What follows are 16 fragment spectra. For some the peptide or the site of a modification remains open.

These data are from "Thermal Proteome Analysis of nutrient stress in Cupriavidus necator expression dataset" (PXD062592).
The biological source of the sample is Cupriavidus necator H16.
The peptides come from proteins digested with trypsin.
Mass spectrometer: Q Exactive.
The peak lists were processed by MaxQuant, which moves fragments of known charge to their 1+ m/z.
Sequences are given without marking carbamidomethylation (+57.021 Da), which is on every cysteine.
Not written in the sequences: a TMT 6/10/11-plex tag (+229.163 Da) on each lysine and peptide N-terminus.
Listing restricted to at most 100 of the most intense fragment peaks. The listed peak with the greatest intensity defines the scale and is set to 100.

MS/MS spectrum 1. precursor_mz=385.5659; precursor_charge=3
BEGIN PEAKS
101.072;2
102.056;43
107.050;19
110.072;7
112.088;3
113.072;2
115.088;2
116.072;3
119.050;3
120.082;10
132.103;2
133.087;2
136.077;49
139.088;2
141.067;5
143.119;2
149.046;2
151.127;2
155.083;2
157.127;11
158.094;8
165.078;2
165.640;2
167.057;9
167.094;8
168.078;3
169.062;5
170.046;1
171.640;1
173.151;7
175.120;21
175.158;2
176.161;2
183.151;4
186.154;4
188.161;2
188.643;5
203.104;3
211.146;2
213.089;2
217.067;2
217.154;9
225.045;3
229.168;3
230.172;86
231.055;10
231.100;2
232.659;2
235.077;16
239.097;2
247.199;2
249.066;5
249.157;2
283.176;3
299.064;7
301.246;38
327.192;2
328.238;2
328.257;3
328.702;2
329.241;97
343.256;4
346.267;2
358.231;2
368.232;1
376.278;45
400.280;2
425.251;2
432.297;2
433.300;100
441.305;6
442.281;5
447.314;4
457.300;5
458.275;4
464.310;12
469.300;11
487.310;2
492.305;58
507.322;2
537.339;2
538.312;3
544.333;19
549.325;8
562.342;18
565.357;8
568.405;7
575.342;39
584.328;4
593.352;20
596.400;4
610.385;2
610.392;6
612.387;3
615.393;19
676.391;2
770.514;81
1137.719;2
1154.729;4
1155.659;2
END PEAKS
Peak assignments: -
Likeliest peptide: unknown

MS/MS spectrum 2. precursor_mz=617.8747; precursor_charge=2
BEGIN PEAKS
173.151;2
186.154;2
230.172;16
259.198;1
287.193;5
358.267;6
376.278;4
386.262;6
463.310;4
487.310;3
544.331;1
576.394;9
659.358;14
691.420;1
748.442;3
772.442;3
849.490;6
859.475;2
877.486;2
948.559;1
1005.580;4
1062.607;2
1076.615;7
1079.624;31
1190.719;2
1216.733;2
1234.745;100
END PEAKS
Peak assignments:
ion	m/z
y(1) +K	376.278
y(2) +S	463.310
y(3) +L	576.394
y(4) +D	691.420
y(5) +G	748.442
y(6) +T	849.490
y(7) +V	948.559
b(1) +G	287.193
b(2) +V	386.262
b(3) +T	487.310
b(4) +G	544.331
b(5) +D	659.358
b(6) +L	772.442
b(7) +S	859.475
a(1)	259.198
a(2)	358.267
precursor	1234.745
intact tag	230.172
Likeliest peptide: GVTGDLSK - 0.99

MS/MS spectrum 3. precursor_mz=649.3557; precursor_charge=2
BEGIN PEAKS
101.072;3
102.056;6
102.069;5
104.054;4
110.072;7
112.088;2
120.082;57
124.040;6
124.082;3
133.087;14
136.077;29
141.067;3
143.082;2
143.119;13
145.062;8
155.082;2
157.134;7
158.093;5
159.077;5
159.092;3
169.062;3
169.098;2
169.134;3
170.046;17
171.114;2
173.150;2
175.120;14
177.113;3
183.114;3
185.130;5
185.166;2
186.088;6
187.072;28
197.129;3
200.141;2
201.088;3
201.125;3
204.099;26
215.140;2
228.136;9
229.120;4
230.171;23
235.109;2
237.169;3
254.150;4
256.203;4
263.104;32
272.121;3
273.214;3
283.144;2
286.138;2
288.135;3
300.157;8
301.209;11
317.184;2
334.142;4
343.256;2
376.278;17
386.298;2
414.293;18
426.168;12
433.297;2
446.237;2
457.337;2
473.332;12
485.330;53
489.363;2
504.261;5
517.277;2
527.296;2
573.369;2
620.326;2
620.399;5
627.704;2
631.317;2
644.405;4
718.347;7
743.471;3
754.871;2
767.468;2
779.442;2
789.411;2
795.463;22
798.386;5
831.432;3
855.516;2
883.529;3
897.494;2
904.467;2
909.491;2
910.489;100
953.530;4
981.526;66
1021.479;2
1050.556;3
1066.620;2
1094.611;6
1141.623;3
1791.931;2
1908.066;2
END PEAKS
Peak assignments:
ion	m/z
y(2) +NA	204.099
y(3) +L	317.184
b(1) +A	301.209
b(2) +L	414.293
b(3) +A	485.330
b(5) +YF	795.463
b(6) +D	910.489
b(7) +A	981.526
b(8) +L	1094.611
y(2)-H2O	186.088
y(2)-NH3	187.072
y(3)-NH3	300.157
a(1)	273.214
a(2)	386.298
a(3)	457.337
a(5)	767.468
a(7)	953.530
a(8)	1066.620
int. LA-CO	157.134
int. LA	185.130
int. LN-CO	200.141
int. LN	228.136
int. AY	235.109
int. FD	263.104
int. FDA	334.142
int. YFD	426.168
immonium F	120.082
immonium Y	136.077
intact tag	230.171
Likeliest peptide: ALAYFDALNA - 0.85

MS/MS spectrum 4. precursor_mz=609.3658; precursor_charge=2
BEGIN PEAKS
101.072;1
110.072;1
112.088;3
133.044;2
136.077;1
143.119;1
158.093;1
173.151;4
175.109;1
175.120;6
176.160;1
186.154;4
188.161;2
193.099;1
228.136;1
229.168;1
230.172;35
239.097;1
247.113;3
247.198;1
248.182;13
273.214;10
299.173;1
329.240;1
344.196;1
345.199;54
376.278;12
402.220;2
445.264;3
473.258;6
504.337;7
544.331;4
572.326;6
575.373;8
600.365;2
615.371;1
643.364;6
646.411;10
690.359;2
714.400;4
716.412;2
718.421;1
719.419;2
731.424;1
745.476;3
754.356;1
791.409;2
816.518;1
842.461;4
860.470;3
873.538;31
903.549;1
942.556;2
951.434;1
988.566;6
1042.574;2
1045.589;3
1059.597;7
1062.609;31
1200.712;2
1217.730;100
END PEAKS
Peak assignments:
ion	m/z
y(1) +K	376.278
y(2) +Q	504.337
y(3) +A	575.373
y(4) +A	646.411
y(5) +V	745.476
y(6) +Q	873.538
b(1) +D	345.199
b(2) +Q	473.258
b(3) +V	572.326
b(4) +A	643.364
b(5) +A	714.400
b(6) +Q	842.461
a(2)	445.264
a(3)	544.331
a(4)	615.371
precursor-H2O(2+)	600.365
precursor	1217.730
int. QVA	299.173
immonium Q	101.072
intact tag	230.172
Likeliest peptide: DQVAAQK - 0.30 / DQAVAQK - 0.25
These differ by one swap of neighbours.

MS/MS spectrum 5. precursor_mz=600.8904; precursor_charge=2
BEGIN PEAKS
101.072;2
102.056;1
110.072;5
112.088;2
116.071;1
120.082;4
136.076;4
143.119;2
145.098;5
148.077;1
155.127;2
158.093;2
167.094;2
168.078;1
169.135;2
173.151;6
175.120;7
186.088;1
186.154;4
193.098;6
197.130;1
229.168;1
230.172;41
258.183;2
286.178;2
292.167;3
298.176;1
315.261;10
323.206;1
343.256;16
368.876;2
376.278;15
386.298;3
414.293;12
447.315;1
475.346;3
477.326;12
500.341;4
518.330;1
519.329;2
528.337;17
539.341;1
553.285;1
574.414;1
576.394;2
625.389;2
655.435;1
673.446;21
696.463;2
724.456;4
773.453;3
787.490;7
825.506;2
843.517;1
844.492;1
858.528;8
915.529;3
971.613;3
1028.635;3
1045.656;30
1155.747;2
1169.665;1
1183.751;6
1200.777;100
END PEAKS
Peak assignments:
ion	m/z
y(1) +K	376.278
y(2) +T	477.326
y(3) +V	576.394
y(4) +P	673.446
y(5) +N	787.490
y(6) +A	858.528
b(1) +L	343.256
b(2) +A	414.293
b(3) +N	528.337
b(4) +P	625.389
b(5) +V	724.456
b(6) +T	825.506
y(4)-H2O	655.435
a(1)	315.261
a(2)	386.298
a(3)	500.341
a(5)	696.463
precursor	1200.777
int. PVT	298.176
intact tag	230.172
Likeliest peptide: LANPVTK - 0.95

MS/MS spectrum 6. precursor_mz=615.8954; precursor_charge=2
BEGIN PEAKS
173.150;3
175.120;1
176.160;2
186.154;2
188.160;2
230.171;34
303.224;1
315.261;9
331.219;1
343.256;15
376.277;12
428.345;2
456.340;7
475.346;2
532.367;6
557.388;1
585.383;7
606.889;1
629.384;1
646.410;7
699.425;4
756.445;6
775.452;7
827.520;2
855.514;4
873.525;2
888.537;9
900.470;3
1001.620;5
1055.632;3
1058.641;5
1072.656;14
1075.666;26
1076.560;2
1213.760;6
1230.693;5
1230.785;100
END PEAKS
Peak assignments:
ion	m/z
y(1) +K	376.277
y(2) +V	475.346
y(3) +G	532.367
y(4) +N	646.410
y(5) +E	775.452
y(6) +L	888.537
b(1) +L	343.256
b(2) +L	456.340
b(3) +E	585.383
b(4) +N	699.425
b(5) +G	756.445
b(6) +V	855.514
y(4)-NH3	629.384
a(1)	315.261
a(2)	428.345
a(3)	557.388
a(6)	827.520
precursor-H2O(2+)	606.889
precursor	1230.785
intact tag	230.171
Likeliest peptide: LLENGVK - 0.95

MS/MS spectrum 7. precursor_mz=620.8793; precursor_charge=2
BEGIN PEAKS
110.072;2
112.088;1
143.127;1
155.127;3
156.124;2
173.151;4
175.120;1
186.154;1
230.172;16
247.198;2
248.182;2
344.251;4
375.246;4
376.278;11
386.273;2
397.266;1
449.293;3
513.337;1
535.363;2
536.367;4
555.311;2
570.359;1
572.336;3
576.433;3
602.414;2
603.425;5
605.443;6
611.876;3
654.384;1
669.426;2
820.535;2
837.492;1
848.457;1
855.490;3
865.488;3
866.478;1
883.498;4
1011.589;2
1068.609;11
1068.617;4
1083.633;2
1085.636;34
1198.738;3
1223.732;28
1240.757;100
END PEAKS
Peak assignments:
ion	m/z
y(1) +K	376.278
y(2) +H	513.337
y(3) +G	570.359
y(4) +V	669.426
y(6) +GE	855.490
b(1) +R	386.273
b(3) +GE	572.336
b(6) +VGH	865.488
b(3)-NH3	555.311
b(4)-NH3	654.384
b(6)-NH3	848.457
a(6)	837.492
precursor-H2O(2+)	611.876
precursor	1240.757
immonium H	110.072
immonium R-NH3	112.088
intact tag	230.172
Likeliest peptide: RGEVGHK - 0.85

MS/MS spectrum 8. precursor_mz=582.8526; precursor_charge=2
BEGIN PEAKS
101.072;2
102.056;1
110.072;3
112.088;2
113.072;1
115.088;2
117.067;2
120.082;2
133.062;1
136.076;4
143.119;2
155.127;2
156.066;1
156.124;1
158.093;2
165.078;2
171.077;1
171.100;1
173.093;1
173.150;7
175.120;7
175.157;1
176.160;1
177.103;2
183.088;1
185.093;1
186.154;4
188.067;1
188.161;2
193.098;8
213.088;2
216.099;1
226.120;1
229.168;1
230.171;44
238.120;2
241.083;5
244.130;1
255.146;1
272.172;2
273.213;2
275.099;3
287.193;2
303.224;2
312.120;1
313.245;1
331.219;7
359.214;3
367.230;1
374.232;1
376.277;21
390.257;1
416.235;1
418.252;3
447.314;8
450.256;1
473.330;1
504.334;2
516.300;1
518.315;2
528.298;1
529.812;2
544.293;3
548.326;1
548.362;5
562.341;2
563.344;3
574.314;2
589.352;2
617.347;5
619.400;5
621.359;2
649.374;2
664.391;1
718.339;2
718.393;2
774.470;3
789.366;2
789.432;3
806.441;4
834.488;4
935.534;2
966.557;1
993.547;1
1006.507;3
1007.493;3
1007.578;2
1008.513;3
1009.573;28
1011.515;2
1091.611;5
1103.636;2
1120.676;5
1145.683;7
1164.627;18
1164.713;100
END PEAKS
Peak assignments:
ion	m/z
y(1) +K	376.277
y(2) +A	447.314
y(3) +T	548.362
y(4) +A	619.400
y(5)(2+) +Q	374.232
y(6) +S	834.488
b(1) +T	331.219
b(2) +S	418.252
b(4) +QA	617.347
b(5) +T	718.393
b(6) +A	789.432
b(3)-H2O	528.298
a(1)	303.224
a(2)	390.257
a(3)	518.315
a(4)	589.352
immonium Q	101.072
intact tag	230.171
Likeliest peptide: TSQATAK - 0.85

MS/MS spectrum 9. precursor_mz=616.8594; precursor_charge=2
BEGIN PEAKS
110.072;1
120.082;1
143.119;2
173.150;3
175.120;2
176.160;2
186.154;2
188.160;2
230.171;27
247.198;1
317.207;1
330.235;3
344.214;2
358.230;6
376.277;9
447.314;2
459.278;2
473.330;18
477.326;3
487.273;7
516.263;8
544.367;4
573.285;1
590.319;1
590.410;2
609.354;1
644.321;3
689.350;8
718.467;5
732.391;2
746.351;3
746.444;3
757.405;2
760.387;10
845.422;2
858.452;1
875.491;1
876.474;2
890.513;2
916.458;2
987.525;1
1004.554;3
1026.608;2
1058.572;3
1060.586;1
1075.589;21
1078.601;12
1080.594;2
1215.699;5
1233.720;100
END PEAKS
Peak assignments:
ion	m/z
y(1) +K	376.277
y(2) +P	473.330
y(3) +A	544.367
y(5) +MA	746.444
y(6) +E	875.491
b(1) +Q	358.230
b(2) +E	487.273
b(4) +MA	689.350
b(5) +A	760.387
a(1)	330.235
a(2)	459.278
a(3)	590.319
a(5)	732.391
intact tag	230.171
Likeliest peptide: QEMAAPK - 0.75

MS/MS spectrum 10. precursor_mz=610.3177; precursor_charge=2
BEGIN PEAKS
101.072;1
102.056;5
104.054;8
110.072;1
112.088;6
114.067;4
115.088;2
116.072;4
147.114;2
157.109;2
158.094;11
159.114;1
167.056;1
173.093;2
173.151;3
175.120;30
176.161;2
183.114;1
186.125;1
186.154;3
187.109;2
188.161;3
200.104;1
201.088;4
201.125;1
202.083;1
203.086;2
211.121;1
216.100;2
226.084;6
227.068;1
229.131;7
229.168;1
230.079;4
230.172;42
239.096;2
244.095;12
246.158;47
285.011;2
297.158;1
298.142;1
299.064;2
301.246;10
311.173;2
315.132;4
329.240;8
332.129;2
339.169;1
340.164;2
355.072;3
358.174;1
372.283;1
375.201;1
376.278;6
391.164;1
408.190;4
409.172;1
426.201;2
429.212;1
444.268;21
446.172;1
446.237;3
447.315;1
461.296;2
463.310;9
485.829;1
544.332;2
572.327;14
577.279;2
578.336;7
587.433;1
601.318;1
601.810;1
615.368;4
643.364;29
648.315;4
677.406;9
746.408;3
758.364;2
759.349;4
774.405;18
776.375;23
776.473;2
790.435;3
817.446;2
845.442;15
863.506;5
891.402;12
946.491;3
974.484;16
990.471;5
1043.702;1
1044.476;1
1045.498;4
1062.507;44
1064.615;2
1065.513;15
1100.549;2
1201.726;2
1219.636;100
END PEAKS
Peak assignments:
ion	m/z
y(1) +R	175.120
y(2) +A	246.158
y(3) +E	375.201
y(4) +A	446.237
y(5) +M	577.279
y(6) +A	648.315
y(7) +Q	776.375
y(8) +D	891.402
b(1) +V	329.240
b(2) +D	444.268
b(3) +Q	572.327
b(4) +A	643.364
b(5) +M	774.405
b(6) +A	845.442
b(7) +E	974.484
y(1)-H2O	157.109
y(1)-NH3	158.094
y(2)-NH3	229.131
y(3)-NH3	358.174
y(4)-NH3	429.212
y(7)-H2O	758.364
y(7)-NH3	759.349
a(1)	301.246
a(3)	544.332
a(4)	615.368
a(5)	746.408
a(6)	817.446
a(7)	946.491
precursor-H2O(2+)	601.318
precursor-NH3(2+)	601.810
precursor	1219.636
int. AE-CO	173.093
int. QA	200.104
int. AE	201.088
int. AM	203.086
int. DQ-CO	216.100
int. DQ	244.095
int. DQA	315.132
int. MAE	332.129
int. DQAM	446.172
immonium Q	101.072
immonium E	102.056
immonium M	104.054
immonium R-NH3	112.088
intact tag	230.172
Likeliest peptide: VDQAMAEAR - 0.99

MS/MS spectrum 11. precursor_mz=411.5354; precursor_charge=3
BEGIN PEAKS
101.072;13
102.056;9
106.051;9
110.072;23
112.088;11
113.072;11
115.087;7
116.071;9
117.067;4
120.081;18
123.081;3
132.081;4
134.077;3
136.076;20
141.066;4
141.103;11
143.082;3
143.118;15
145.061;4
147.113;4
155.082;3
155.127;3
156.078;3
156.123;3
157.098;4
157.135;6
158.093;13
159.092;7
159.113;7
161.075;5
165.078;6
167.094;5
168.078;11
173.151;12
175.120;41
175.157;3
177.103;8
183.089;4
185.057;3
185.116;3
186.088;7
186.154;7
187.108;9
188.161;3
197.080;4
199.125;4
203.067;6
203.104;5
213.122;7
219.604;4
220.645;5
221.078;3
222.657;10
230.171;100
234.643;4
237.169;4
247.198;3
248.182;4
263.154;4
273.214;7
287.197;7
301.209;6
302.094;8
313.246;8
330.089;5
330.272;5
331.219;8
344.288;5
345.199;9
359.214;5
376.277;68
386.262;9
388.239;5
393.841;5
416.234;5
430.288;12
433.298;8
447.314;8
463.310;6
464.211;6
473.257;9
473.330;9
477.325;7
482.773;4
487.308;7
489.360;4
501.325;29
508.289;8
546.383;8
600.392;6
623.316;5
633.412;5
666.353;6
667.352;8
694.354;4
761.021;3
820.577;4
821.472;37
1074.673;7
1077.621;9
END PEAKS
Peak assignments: -
Likeliest peptide: not identified

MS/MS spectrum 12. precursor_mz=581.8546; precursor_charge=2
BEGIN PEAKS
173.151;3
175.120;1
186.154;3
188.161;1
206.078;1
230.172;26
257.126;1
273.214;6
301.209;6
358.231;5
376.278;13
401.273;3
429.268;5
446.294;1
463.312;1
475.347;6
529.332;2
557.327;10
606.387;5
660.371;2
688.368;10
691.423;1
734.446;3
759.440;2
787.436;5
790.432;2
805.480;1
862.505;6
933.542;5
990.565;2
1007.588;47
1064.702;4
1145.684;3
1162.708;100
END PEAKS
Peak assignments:
ion	m/z
y(1) +K	376.278
y(2) +V	475.347
y(3) +M	606.387
y(4) +Q	734.446
y(5) +A	805.480
y(6) +G	862.505
b(1) +A	301.209
b(2) +G	358.231
b(3) +A	429.268
b(4) +Q	557.327
b(5) +M	688.368
b(6) +V	787.436
a(1)	273.214
a(3)	401.273
a(4)	529.332
a(5)	660.371
a(6)	759.440
precursor	1162.708
int. GAQ	257.126
intact tag	230.172
Likeliest peptide: AGAQMVK - 0.95

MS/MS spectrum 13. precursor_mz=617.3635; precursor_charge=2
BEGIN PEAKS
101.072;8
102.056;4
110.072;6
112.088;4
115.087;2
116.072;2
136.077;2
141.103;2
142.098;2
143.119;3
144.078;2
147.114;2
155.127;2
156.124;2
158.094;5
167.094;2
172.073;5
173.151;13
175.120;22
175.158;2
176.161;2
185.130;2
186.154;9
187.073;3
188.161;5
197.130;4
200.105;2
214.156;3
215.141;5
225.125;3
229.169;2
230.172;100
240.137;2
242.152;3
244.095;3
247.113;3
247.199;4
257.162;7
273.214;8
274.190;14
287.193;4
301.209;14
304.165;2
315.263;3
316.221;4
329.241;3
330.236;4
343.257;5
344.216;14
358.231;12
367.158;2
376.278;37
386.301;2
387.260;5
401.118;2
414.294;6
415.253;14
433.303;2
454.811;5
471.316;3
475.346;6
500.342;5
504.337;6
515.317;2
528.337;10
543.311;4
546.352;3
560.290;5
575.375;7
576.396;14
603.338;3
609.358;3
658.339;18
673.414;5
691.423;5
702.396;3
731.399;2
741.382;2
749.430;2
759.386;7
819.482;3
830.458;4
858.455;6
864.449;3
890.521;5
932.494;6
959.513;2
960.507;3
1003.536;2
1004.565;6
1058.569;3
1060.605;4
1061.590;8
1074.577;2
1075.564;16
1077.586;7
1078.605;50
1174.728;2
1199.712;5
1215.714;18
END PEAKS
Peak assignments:
ion	m/z
y(1) +K	376.278
y(2) +V	475.346
y(3) +T	576.396
y(4) +D	691.423
y(5) +Q	819.482
y(6) +A	890.521
b(1) +N	344.216
b(2) +A	415.253
b(3) +Q	543.311
b(4) +D	658.339
b(5) +T	759.386
b(6) +V	858.455
y(4)-H2O	673.414
b(5)-H2O	741.382
a(1)	316.221
a(2)	387.260
a(3)	515.317
a(6)	830.458
immonium Q	101.072
intact tag	230.172
Likeliest peptide: NAQDTVK - 0.90

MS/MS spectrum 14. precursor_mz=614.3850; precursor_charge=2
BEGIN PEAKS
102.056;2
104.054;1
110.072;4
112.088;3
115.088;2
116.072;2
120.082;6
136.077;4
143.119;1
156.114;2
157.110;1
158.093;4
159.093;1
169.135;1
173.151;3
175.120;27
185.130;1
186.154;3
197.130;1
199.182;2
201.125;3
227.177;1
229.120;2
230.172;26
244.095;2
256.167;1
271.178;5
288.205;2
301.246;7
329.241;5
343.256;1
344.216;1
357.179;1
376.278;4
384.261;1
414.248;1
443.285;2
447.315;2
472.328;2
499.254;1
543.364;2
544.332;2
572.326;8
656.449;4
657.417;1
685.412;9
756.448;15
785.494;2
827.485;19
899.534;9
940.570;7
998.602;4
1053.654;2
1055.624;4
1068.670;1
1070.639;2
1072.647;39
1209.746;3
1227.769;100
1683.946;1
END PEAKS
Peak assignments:
ion	m/z
y(1) +R	175.120
y(2) +L	288.205
y(4) +AL	472.328
y(5) +A	543.364
y(6) +L	656.449
y(7) +E	785.494
y(8) +N	899.534
b(1) +V	329.241
b(2) +N	443.285
b(3) +E	572.326
b(4) +L	685.412
b(5) +A	756.448
b(6) +A	827.485
b(7) +L	940.570
b(8) +L	1053.654
y(1)-H2O	157.110
y(1)-NH3	158.093
y(2)-NH3	271.178
y(3)-NH3	384.261
a(1)	301.246
a(3)	544.332
a(4)	657.417
precursor	1227.769
int. LAA	256.167
int. NEL	357.179
immonium E	102.056
immonium R-NH3	112.088
intact tag	230.172
Likeliest peptide: VNELAALLR - 0.99

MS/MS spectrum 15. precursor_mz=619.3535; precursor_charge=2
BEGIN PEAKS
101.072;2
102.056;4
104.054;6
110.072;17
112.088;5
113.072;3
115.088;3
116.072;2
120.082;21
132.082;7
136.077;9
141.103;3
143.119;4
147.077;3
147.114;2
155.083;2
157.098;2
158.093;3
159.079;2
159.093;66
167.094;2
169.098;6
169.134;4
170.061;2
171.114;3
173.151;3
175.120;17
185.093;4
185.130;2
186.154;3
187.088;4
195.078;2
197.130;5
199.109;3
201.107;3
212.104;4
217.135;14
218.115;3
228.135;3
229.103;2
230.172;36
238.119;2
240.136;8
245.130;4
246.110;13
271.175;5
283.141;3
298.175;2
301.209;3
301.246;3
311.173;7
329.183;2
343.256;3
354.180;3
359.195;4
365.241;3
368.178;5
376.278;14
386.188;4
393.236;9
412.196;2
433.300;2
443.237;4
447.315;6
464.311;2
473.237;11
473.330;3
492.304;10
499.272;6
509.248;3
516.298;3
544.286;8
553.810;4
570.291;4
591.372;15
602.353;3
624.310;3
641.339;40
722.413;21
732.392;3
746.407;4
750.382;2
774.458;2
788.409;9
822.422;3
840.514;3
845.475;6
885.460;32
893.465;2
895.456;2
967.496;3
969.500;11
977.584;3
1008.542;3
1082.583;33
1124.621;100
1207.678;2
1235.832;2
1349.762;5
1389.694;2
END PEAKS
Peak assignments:
ion	m/z
y(4)	516.298
y(6) +VM	746.407
y(7) +V	845.475
b(1) +Y	393.236
b(2) +V	492.304
b(3) +V	591.372
b(4) +M	722.413
b(7)(2+) +PMR	553.810
y(2)-NH3	271.175
y(4)-NH3	499.272
a(1)	365.241
a(2)	464.311
immonium M	104.054
immonium R-NH3	112.088
immonium Y	136.077
intact tag	230.172
Likeliest peptide: YVVMPMRI - 0.50

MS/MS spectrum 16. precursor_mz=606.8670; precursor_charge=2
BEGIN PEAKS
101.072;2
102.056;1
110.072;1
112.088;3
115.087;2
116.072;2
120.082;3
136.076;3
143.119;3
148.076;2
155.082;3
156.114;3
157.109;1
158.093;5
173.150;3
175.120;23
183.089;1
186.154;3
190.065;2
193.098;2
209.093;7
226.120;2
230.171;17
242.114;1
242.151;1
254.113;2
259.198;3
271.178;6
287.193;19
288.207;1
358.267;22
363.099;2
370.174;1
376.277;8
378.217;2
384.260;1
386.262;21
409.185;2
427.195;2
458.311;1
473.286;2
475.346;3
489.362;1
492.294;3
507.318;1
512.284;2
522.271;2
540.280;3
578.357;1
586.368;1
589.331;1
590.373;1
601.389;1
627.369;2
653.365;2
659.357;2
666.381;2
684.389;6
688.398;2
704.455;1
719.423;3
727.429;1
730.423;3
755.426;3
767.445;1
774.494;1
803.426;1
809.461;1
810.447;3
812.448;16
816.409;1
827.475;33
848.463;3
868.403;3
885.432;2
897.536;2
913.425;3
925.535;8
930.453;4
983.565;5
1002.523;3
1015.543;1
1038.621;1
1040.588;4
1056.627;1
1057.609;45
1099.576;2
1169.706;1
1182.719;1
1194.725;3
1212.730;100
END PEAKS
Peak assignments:
ion	m/z
y(1) +R	175.120
y(2) +L	288.207
y(4) +GI	458.311
y(6) +GA	586.368
y(8) +GS	730.423
y(9) +P	827.475
b(1) +G	287.193
b(2) +V	386.262
b(5) +PGS	627.369
b(6) +G	684.389
b(7) +A	755.426
b(8) +G	812.448
b(9) +I	925.535
b(10) +L	1038.621
y(1)-H2O	157.109
y(1)-NH3	158.093
y(2)-NH3	271.178
y(3)-NH3	384.260
y(9)-H2O	809.461
y(9)-NH3	810.447
b(6)-H2O	666.381
a(1)	259.198
a(2)	358.267
a(7)	727.429
a(9)	897.536
precursor	1212.730
int. PGS	242.114
int. AGI	242.151
int. PGSGA	370.174
int. PGSGAG	427.195
immonium R-NH3	112.088
intact tag	230.171
Likeliest peptide: GVPGSGAGILR - 0.99